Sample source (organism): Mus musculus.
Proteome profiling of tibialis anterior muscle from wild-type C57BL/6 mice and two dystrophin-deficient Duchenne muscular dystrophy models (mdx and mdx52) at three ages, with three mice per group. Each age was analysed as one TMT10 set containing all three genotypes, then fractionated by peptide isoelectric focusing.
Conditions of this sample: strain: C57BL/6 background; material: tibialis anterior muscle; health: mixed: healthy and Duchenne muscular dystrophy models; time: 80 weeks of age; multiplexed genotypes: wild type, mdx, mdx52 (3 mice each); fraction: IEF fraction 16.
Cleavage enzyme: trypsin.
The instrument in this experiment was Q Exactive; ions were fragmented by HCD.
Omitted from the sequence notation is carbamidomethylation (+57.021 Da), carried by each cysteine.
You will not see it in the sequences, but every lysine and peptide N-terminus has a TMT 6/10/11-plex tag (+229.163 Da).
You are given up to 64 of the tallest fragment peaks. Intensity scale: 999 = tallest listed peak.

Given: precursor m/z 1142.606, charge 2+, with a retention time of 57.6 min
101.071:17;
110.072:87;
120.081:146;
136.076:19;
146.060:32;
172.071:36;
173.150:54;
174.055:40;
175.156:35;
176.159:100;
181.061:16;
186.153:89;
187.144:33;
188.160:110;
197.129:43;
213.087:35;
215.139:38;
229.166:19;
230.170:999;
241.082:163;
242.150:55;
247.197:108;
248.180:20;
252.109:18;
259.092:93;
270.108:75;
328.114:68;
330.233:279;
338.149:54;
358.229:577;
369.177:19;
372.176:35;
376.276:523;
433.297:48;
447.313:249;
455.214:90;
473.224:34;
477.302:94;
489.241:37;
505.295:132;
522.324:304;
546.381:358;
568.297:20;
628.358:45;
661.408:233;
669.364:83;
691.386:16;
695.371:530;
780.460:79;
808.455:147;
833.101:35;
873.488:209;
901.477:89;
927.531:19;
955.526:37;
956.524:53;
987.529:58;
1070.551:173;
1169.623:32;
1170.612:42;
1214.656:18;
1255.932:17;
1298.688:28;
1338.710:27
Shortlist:
1. QFW[+3.9949]IFDVQNPDDVAK - highly likely
Elemental formula: C100[13C]8H160N22[15N]2O30
Explained intensity: 69%
Cleavages seen: 13 of 14
Protein: Platelet glycoprotein 4 (Cd36, Q08857)
Ion assignments:
230.170,cleaved tag
358.229,b1+
695.371,b3+
376.276,y1+
546.381,y3+
330.233,a1+
447.313,y2+
661.408,y4+
873.488,y6+
1070.551,b6+
808.455,b4+
120.081,imm. F
505.295,b2+
477.302,a2+
780.460,a4+
328.114,PDD internal
987.529,y7+
338.149,FW[+3.9949] internal
955.526,b5+
213.087,PD internal
1169.623,b7+
927.531,a5+
1214.656,y9+
101.071,imm. Q